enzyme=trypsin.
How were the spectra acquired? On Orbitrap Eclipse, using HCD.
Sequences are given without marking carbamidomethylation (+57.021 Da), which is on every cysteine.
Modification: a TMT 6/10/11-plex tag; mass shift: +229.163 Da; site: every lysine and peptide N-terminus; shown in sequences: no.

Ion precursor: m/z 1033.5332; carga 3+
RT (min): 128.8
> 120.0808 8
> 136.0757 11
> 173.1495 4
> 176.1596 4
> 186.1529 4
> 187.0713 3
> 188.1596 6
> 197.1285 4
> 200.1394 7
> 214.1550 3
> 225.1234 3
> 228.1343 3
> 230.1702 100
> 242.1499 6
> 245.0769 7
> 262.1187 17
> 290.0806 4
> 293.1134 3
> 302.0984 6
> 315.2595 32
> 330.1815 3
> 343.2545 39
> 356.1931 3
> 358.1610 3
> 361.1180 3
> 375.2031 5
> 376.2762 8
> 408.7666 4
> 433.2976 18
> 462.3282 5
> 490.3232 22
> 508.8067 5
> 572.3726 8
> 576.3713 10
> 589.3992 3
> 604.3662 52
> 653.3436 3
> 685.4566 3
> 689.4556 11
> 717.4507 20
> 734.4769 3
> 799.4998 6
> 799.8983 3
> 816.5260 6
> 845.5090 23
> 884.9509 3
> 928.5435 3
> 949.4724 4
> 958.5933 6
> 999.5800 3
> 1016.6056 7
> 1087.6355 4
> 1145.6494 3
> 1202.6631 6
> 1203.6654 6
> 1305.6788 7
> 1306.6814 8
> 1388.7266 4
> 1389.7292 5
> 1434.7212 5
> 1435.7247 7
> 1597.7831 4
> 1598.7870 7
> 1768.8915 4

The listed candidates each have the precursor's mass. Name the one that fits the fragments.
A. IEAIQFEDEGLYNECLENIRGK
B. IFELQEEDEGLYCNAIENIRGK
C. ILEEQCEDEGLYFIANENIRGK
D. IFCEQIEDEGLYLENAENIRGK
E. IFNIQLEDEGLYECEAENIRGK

E, that is, IFNIQLEDEGLYECEAENIRGK. b and y ions that find a matching peak: 6 for A, 7 for B, 6 for C, 9 for D and 21 for E.

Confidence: 0.99
Assignments:
m/z 376.2762: y1
m/z 433.2976: y2
m/z 589.3992: y3
m/z 816.5260: y5
m/z 408.7666: y5(2+)
m/z 1016.6056: y7
m/z 508.8067: y7(2+)
m/z 1145.6494: y8
m/z 1305.6788: y9
m/z 653.3436: y9(2+)
m/z 1434.7212: y10
m/z 1597.7831: y11
m/z 343.2545: b1
m/z 490.3232: b2
m/z 604.3662: b3
m/z 717.4507: b4
m/z 845.5090: b5
m/z 958.5933: b6
m/z 1087.6355: b7
m/z 1202.6631: b8
m/z 1388.7266: b10
m/z 572.3726: y3-NH3
m/z 685.4566: y4-NH3
m/z 799.4998: y5-NH3
m/z 928.5435: y6-NH3
m/z 999.5800: y7-NH3
m/z 315.2595: a1
m/z 462.3282: a2
m/z 576.3713: a3
m/z 689.4556: a4
m/z 187.0713: internal-EG
m/z 200.1394: internal-NI-CO
m/z 214.1550: internal-IQ-CO
m/z 228.1343: internal-NI
m/z 242.1499: internal-IQ
m/z 245.0769: internal-ED
m/z 262.1187: internal-FN
m/z 290.0806: internal-EC
m/z 293.1134: internal-YE
m/z 302.0984: internal-DEG
m/z 356.1931: internal-NIQ
m/z 358.1610: internal-LED
m/z 361.1180: internal-CEA
m/z 375.2031: internal-FNI
m/z 120.0808: Imm-F
m/z 136.0757: Imm-Y
m/z 230.1702: intact tag
m/z 1203.6654: b8 13C
m/z 1306.6814: y9 13C
m/z 1389.7292: b10 13C
m/z 1435.7247: y10 13C
m/z 1598.7870: y11 13C